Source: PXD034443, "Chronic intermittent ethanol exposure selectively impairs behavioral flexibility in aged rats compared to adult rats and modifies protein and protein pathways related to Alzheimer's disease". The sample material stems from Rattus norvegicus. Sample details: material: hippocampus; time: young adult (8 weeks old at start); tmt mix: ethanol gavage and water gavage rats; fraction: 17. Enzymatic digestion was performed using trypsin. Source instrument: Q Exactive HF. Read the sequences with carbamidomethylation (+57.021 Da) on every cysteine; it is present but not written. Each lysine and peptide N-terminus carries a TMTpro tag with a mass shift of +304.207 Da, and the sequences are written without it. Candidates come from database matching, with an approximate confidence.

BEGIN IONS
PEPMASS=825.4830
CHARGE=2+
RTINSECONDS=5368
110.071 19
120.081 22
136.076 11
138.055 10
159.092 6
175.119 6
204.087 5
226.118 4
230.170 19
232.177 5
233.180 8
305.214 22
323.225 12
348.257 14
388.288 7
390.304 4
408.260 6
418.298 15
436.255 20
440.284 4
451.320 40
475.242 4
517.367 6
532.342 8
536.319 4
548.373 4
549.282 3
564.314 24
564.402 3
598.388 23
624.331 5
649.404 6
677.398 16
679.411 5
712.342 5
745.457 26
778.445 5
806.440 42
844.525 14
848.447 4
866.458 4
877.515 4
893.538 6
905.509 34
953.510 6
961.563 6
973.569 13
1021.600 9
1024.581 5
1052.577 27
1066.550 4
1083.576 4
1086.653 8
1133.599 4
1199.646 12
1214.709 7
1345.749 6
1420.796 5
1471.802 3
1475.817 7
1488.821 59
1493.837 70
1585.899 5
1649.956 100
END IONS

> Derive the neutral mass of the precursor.
1648.951 Da, i.e. (m/z − 1.00728) × 2.

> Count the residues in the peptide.
Number of residues: 8.

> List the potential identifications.
MQIEVFFK
Certainty: confident

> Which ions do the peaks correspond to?
1649.956 parent
806.440 b4
451.320 y1
905.509 b5
1052.577 b6
745.457 y3
564.314 b2
598.388 y2
120.081 F immonium
305.214 intact tag
436.255 b1
677.398 b3
844.525 y4
973.569 y5
1199.646 b7
1086.653 y6
1214.709 y7
649.404 a3
408.260 a1
778.445 a4
1024.581 a6
877.515 a5
536.319 a2

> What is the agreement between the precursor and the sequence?
Compared with the calculated m/z (825.4827), the error amounts to +0.4 ppm.